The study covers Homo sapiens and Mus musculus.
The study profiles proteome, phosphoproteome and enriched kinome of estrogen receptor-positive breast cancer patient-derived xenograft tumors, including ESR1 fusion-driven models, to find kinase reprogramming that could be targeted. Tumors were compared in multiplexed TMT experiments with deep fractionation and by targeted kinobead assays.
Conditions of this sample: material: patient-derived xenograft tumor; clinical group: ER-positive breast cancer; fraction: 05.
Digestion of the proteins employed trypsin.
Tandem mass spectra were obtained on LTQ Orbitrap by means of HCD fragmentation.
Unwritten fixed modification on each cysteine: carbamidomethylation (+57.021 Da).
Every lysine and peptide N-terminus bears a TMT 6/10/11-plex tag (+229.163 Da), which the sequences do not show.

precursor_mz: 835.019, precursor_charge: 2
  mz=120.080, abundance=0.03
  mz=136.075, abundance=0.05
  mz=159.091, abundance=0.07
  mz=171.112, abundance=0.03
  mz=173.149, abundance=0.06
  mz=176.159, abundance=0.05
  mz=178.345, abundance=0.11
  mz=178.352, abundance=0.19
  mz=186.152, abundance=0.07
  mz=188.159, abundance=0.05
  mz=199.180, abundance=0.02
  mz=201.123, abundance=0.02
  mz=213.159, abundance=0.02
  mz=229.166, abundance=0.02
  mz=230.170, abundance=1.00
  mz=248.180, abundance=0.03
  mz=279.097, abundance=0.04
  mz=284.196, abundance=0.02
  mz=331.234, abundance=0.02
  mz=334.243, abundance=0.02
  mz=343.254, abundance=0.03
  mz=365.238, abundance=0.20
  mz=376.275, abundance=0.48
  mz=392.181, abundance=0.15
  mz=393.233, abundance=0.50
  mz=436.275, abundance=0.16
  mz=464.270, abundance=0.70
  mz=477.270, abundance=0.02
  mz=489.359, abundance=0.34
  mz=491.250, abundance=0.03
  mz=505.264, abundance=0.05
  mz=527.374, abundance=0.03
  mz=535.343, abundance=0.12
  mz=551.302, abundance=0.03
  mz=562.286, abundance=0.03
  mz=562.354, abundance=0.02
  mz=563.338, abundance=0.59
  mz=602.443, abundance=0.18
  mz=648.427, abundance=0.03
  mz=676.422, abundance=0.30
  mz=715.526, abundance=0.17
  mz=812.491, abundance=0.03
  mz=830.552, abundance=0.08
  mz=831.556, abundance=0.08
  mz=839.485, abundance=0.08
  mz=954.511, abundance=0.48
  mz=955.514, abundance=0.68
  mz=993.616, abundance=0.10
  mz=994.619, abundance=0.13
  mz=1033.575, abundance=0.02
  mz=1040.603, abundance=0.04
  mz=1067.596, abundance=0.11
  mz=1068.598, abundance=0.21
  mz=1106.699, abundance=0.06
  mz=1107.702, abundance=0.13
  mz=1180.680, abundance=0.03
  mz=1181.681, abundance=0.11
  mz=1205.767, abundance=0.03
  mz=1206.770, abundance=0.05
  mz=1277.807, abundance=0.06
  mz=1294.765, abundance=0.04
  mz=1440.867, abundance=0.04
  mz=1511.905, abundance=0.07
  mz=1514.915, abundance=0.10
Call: YAVLYDIILK
Match confidence: secure
Modifications: only the fixed ones; Formula: C76[13C]8H135N13[15N]2O19; Calculated monoisotopic mass: 1668.0268 Da; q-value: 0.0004; Neutral mass: 1668.023 Da
Ions assigned:
mz,ion
376.275,y1
489.359,y2
602.443,y3
715.526,y4
830.552,y5
993.616,y6
1106.699,y7
1205.767,y8
393.233,b1
464.270,b2
563.338,b3
676.422,b4
839.485,b5
954.511,b6
1067.596,b7
1180.680,b8
365.238,a1
436.275,a2
535.343,a3
648.427,a4
171.112,int(AV)
213.159,int(VL)
279.097,int(YD)
284.196,int(AVL)
392.181,int(LYD)
491.250,int(VLYD)
505.264,int(LYDI)
136.075,imm Y
230.170,whole tag
831.556,y5 M+1